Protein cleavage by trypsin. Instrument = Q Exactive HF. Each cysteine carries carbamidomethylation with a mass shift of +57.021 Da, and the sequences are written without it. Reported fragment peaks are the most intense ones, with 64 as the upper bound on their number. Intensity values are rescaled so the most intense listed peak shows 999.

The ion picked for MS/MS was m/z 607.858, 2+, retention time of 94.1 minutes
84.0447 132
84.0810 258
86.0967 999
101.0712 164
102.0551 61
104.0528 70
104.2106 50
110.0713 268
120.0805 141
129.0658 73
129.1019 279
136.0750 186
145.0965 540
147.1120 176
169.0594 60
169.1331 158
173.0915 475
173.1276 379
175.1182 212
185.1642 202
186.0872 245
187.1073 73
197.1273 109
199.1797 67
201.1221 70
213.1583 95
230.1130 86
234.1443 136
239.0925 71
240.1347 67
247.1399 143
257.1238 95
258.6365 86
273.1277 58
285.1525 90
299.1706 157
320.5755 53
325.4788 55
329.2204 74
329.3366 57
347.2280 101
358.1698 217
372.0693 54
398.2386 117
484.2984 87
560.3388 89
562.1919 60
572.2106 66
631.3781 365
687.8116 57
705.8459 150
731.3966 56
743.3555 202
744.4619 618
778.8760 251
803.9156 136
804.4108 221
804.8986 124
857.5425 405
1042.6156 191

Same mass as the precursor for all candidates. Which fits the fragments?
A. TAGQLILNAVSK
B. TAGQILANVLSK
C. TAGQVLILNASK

Answer: B (TAGQILANVLSK).

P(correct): 0.99
Marked peaks:
m/z 84.0447: imm. Q-NH3
m/z 84.0810: imm. K-NH3
m/z 86.0967: imm. L/I
m/z 101.0712: imm. Q
m/z 129.0658: int AG
m/z 129.1019: y1-H2O
m/z 145.0965: a2
m/z 147.1120: y1
m/z 173.0915: b2
m/z 173.1276: int LS-CO
m/z 185.1642: int VL-CO
m/z 186.0872: int GQ
m/z 201.1221: int LS
m/z 213.1583: int VL
m/z 230.1130: b3
m/z 234.1443: y2
m/z 257.1238: int AGQ
m/z 285.1525: int ANV
m/z 299.1706: int GQI
m/z 329.2204: y3-H2O
m/z 347.2280: y3
m/z 358.1698: b4
m/z 398.2386: int LANV
m/z 484.2984: y9-H2O^2
m/z 560.3388: y5
m/z 631.3781: y6
m/z 744.4619: y7
m/z 857.5425: y8
m/z 1042.6156: y10